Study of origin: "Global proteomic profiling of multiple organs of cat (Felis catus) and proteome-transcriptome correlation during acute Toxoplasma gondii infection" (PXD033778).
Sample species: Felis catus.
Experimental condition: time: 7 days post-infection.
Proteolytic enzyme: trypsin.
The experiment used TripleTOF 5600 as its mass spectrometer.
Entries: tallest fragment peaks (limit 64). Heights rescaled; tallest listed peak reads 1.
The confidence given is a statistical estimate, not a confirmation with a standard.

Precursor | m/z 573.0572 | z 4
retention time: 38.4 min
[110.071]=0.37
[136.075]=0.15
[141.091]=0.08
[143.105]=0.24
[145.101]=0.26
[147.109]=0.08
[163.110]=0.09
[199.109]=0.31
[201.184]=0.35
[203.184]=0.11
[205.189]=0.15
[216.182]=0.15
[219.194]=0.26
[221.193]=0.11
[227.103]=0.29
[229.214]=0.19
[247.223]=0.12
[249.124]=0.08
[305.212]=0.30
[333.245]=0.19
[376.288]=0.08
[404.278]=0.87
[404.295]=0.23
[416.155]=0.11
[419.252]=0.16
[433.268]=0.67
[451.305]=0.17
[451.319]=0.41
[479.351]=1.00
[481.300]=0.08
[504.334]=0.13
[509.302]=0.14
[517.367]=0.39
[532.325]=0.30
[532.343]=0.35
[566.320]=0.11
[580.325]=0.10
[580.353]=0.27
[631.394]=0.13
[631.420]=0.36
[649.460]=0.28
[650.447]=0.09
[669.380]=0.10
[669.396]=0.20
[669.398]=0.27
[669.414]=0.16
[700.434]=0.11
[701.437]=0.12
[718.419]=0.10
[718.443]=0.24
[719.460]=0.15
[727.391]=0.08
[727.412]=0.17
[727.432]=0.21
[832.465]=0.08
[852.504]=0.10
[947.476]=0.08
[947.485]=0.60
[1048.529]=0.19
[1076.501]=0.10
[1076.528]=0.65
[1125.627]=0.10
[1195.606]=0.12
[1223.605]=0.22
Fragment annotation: 110.071 immonium H | 136.075 immonium Y | 305.212 cleaved tag | 416.155 internal-HYD | 433.268 b1 | 451.319 y1 | 532.343 b2 | 580.353 y2 | 669.398 b3 | 727.432 y3 | 832.465 b4 | 947.485 b5 | 1076.528 b6 | 1195.606 a7 | 1223.605 b7
Call: [iTRAQ8plex]-QVHYDEFIPEFEK[iTRAQ8plex]
Conf.: 0.99
Modified residues: an iTRAQ 8-plex tag on the N-terminus and an iTRAQ 8-plex tag on K13; Precursor error: +2.5 ppm; Explained intensity: 33%; Bonds covered: 10 of 12; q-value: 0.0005; Source protein: Tubulin--tyrosine ligase-like protein 12 SET-like domain-containing protein (TTLL12, A0ABI7ZRJ5)